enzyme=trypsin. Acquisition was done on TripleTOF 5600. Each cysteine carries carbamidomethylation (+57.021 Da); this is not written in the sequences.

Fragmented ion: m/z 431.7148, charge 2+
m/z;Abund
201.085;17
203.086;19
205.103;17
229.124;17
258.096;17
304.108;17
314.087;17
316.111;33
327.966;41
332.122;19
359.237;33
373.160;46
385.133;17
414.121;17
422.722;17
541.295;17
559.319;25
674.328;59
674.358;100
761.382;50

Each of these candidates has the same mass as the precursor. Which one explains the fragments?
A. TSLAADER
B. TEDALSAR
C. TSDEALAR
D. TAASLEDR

C, that is, TSDEALAR. Per candidate, the matched b and y ions number 2 for A, 1 for B, 4 for C and 1 for D.

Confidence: secure, 99%
Ions assigned:
y6	674.358
y7	761.382
y3	359.237
y5	559.319